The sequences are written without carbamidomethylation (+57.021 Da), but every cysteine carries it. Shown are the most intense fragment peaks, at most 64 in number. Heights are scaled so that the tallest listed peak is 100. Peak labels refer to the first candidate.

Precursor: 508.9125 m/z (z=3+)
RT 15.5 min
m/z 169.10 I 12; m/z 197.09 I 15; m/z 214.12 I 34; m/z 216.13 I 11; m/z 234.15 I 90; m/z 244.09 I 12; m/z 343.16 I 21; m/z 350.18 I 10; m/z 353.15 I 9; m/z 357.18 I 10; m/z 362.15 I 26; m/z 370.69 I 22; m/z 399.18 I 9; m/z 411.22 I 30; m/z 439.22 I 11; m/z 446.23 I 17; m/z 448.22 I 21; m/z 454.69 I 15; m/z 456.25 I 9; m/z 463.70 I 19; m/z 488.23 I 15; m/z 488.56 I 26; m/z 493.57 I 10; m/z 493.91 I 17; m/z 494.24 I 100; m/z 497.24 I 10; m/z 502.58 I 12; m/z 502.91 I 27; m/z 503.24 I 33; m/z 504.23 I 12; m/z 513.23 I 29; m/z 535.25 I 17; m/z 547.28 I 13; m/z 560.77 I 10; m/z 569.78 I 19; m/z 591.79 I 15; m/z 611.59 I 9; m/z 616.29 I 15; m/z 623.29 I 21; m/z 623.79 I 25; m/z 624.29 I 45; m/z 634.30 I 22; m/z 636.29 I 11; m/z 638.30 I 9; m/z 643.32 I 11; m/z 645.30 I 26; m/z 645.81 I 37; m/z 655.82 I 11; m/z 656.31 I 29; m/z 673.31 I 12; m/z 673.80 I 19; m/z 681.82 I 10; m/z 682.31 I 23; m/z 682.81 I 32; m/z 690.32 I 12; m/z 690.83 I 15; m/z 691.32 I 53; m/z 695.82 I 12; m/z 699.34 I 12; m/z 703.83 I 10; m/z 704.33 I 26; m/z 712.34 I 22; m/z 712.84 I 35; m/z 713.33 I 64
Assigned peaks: 234.15 (y2 +SK), 446.23 (y4 +PD), 535.25 (y9++), 591.79 (y10++ +I), 656.31 (y11++ +E), 713.33 (y12++ +N), 214.12 (b2 +VN), 343.16 (b3 +E), 456.25 (b4 +I), 216.13 (y2-H2O), 699.34 (y6-NH3), 350.18 (y6-NH3++), 704.33 (y12-H2O++), 197.09 (b2-NH3), 439.22 (b4-NH3), 502.91 (p-H2O+++), 503.24 (p-NH3+++), 357.18 (internal NEI)
Candidate sequences: {"VNEIVETNRPDSK with an aluminium ion in place of three protons (+23.958 Da); the site is not settled": "strong"}
Protein match: 26S proteasome non-ATPase regulatory subunit 6 (PSMD6, Q15008)
Protein's organism: Homo sapiens
Neutral mass: 1523.716 Da

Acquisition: Taxonomy: Homo sapiens. Sample conditions: treatment: in situ SDA crosslinking with UV; fraction: SEC fraction 10. Peptides were produced with trypsin as the protease. Instrument of acquisition: Orbitrap Eclipse.